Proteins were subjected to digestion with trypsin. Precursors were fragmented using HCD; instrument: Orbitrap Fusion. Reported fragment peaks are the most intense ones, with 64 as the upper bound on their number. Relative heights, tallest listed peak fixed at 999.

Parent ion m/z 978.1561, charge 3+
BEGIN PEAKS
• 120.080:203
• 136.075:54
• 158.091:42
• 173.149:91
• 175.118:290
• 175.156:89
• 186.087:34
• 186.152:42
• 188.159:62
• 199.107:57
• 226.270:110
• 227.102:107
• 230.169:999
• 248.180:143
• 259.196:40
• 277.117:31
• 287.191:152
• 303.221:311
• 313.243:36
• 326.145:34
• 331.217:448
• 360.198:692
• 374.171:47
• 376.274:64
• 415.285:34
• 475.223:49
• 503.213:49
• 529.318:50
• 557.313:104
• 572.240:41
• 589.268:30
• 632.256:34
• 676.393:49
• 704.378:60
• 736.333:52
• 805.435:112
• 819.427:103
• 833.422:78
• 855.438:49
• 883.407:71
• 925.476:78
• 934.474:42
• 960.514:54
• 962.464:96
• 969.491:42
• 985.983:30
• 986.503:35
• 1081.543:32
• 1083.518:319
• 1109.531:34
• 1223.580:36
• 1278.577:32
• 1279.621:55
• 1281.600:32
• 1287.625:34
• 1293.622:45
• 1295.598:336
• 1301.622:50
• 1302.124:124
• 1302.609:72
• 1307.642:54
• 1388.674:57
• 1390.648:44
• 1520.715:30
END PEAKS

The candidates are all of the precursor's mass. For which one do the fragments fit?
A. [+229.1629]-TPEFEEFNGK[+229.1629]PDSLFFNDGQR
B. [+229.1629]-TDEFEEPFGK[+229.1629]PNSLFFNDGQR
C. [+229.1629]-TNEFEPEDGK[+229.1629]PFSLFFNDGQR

Answer: A

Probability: 99%
Assigned peaks: {"tag ion": 230.169, "y3": 360.198, "b1": 331.217, "y11": 1295.598, "y9": 1083.518, "a1": 303.221, "y1": 175.118, "imm F": 120.080, "y20²⁺ M+1": 1302.124, "internal-PE": 227.102, "b3": 557.313, "b10²⁺": 819.427, "b6": 962.464, "b12²⁺": 925.476, "b5": 833.422, "y7": 883.407, "b4": 704.378, "internal-PE-CO": 199.107, "y6": 736.333, "a3": 529.318, "y20²⁺": 1301.622, "internal-FNGK[+229.1629]": 676.393, "y13²⁺": 855.438, "internal-PEFE": 503.213, "y4": 475.223, "internal-PEF": 374.171, "a6": 934.474, "y1-NH3": 158.091, "y5-NH3": 572.240, "b8": 1223.580, "internal-PEFEE": 632.256, "b7": 1109.531, "internal-GQ": 186.087, "internal-GK[+229.1629]": 415.285, "y11-NH3": 1278.577, "a7": 1081.543, "internal-EF": 277.117, "y15²⁺": 985.983, "y5": 589.268}